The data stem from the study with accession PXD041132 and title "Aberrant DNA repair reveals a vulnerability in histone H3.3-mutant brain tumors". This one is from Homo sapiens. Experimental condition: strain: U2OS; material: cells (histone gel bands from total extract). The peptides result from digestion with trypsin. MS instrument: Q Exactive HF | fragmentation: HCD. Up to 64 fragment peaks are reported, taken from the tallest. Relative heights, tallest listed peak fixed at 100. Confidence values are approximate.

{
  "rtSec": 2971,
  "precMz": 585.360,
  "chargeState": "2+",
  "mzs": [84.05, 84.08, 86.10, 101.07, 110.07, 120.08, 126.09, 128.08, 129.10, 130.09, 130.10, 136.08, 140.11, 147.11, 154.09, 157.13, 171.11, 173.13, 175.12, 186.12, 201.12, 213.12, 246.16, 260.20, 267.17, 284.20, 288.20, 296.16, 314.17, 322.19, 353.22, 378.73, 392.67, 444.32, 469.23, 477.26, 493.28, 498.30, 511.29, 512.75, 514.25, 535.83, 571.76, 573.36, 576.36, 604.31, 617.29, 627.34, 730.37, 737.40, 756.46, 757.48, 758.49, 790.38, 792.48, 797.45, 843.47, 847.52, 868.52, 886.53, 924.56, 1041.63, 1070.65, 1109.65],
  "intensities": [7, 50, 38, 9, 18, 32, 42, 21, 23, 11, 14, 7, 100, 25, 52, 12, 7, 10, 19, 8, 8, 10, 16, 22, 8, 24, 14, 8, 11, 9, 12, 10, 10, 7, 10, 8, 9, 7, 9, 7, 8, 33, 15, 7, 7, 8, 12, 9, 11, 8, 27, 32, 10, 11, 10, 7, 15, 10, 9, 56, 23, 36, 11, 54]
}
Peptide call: VK(prop)EK(prop)EAILK (fairly high)
Modifications: propionylation on K2 and propionylation on K4 | Monoisotopic mass: 1168.7067 Da | Explained intensity: 33% | Observed mass: 1168.705 Da | Order taken from the database: E3-K4
Fragment matches: 84.05 imm. E-H2O | 84.08 imm. K-NH3 | 86.10 imm. L/I | 129.10 y1-H2O | 130.09 y1-NH3 | 147.11 y1 | 260.20 y2 | 267.17 b2-NH3 | 284.20 b2 | 296.16 int EAI-H2O | 314.17 int EAI | 444.32 y4 | 514.25 int EK(prop)EA | 535.83 y8(2+) | 573.36 y5 | 576.36 p-H2O(2+) | 627.34 int K(prop)EK(prop)E | 797.45 b6 | 868.52 y7-H2O | 886.53 y7 | 1070.65 y8